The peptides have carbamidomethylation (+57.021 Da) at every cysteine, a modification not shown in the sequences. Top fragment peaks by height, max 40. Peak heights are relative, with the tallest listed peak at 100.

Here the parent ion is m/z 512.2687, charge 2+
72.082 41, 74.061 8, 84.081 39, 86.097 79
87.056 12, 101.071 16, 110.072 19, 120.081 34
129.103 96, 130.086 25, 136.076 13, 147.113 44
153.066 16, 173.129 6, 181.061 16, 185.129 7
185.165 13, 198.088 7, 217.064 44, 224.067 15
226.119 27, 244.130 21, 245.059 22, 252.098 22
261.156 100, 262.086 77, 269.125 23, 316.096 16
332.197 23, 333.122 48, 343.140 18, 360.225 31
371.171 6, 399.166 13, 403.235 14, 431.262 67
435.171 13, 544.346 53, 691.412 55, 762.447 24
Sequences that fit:
1. M(ox)NAFLAVNK [0.99]
Formula: C45H74N12O13S; Calculated mass: 1022.5219 Da; Precursor error: +0.9 ppm; Matched intensity: 78%; Cleavages seen: 7 of 8; Observed mass: 1022.523 Da; Residues the ladder does not order: M1-N2
Fragment matches: 147.113 y1, 261.156 y2, 360.225 y3, 431.262 y4, 544.346 y5, 691.412 y6, 762.447 y7, 262.086 b2, 333.122 b3, 129.103 y1-H2O, 130.086 y1-NH3, 244.130 y2-NH3, 198.088 b2-CH4SO, 245.059 b2-NH3, 269.125 b3-CH4SO, 316.096 b3-NH3, 185.129 int(LA), 332.197 int(AFL), 403.235 int(AFLA), 72.082 immonium V, 84.081 immonium K-NH3, 86.097 immonium L/I, 87.056 immonium N, 120.081 immonium F

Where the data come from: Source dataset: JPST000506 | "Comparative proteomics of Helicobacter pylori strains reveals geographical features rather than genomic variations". Sample conditions: organism: Helicobacter pylori. Cleavage enzyme: trypsin.